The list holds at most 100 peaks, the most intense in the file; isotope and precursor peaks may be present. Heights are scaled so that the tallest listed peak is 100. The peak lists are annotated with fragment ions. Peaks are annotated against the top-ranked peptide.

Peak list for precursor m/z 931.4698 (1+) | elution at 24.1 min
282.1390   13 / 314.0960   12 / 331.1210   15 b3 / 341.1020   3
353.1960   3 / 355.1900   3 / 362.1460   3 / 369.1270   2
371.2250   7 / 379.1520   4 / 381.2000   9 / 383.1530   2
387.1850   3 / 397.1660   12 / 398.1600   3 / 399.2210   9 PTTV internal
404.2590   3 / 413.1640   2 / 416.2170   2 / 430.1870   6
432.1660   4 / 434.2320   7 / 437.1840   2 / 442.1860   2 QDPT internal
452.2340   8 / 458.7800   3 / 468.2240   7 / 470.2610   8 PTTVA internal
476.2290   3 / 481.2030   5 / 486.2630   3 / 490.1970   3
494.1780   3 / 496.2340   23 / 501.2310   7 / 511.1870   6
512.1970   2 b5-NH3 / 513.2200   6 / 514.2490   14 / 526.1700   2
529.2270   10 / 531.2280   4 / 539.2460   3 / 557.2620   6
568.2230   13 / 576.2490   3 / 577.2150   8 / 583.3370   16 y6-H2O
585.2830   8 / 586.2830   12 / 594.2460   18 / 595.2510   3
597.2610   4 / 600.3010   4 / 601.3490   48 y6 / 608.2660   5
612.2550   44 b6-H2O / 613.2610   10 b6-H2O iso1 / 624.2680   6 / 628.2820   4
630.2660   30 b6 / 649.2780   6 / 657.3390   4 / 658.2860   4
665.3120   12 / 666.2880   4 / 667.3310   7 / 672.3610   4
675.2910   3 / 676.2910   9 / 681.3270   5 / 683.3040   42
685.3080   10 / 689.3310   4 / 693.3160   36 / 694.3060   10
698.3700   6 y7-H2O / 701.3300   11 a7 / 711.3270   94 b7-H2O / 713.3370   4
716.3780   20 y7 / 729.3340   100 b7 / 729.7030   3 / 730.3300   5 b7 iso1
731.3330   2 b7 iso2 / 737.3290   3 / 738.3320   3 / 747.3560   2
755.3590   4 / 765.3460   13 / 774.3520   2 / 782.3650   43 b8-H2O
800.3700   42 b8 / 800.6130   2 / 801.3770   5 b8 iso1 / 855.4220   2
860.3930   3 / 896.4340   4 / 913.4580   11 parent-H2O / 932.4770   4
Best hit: SQDPTTVAL (0.99)
Theoretical neutral mass: 930.4658 Da; Error: -3.5 ppm; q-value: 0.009; Species: Homo sapiens; Order taken from the database: S1-Q2, P4-T6

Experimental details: Biological source: Homo sapiens. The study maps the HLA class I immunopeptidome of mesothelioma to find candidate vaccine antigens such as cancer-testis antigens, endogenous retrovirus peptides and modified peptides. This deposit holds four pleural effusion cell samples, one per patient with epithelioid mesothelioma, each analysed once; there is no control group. Recorded for this sample: material: pleural effusion cells; clinical group: epithelioid malignant pleural mesothelioma; extract: HLA class I peptides (W6/32 immunoprecipitation). These are peptides measured without any protease digest. The instrument in this experiment was Bruker Daltonics timsTOF series.